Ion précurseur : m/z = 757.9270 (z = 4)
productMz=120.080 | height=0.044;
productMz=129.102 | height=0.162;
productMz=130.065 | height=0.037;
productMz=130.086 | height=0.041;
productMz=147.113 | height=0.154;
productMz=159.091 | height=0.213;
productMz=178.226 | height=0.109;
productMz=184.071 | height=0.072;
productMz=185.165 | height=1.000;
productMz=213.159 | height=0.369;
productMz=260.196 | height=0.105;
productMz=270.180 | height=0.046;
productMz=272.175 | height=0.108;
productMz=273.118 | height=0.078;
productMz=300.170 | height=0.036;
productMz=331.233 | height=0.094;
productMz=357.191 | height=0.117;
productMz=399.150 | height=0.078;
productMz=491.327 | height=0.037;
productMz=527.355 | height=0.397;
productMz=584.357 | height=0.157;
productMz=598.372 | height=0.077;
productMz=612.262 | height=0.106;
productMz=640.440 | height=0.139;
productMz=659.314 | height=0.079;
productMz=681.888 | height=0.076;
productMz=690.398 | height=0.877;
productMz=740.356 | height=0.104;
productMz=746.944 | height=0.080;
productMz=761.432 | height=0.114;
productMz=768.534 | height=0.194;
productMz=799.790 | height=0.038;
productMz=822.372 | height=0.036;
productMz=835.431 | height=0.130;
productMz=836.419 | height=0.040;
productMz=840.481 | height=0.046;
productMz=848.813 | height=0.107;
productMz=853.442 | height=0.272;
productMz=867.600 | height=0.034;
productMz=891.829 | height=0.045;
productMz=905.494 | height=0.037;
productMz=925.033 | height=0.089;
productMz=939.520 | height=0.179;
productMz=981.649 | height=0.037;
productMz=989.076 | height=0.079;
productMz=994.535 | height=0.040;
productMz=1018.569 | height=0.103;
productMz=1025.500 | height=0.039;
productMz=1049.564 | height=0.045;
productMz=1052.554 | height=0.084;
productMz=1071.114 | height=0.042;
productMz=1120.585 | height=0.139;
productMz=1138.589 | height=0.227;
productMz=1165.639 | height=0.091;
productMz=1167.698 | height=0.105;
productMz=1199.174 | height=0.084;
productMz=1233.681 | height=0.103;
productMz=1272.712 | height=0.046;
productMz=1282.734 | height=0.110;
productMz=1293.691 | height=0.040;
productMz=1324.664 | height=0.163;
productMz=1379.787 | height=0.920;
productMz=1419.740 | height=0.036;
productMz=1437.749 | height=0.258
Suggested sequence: VLGSGAFGTVYKGIWIPDGENVKIPVAIK, probability 0.99
Chemical formula: C143H226N34O38
Calculated mass: 3027.6797 Da
Backbone bonds with an ion: 18 of 28
Protein: Receptor tyrosine-protein kinase erbB-2 (ERBB2, P04626)
Residues: 725-753
Organism: Homo sapiens
Residues the ladder does not order: V1-L2, S4-A6, G8-Y11, G13-W15, G19-E20, P25-V26
Explained peaks:
  147.11 y1
  260.20 y2
  331.23 y3
  527.36 y5
  640.44 y6
  768.53 y7
  867.60 y8
  981.65 y9
  491.33 y9²⁺
  1167.70 y11
  584.36 y11²⁺
  1282.73 y12
  1379.79 y13
  690.40 y13²⁺
  746.94 y14²⁺
  925.03 y17²⁺
  989.08 y18²⁺
  1199.17 y22²⁺
  799.79 y22³⁺
  1272.71 y23²⁺
  848.81 y23³⁺
  939.52 y27³⁺
  213.16 b2
  270.18 b3
  129.10 y1-H2O
  130.09 y1-NH3
  681.89 y13-NH3²⁺
  185.17 a2
  272.18 int IW-CO
  273.12 int GSGA
  300.17 int IW
  357.19 int GIW
  399.15 int PDGE
  612.26 int PDGENV
  120.08 imm. F
  159.09 imm. W

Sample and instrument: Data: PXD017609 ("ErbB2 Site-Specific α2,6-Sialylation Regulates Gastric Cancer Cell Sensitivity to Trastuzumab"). Organism of origin: Homo sapiens. Sample details: material: ErbB2 immunoprecipitate, gel band. Proteins were proteolysed with trypsin. The fragmentation method was HCD, and the measurements were made on Orbitrap Fusion.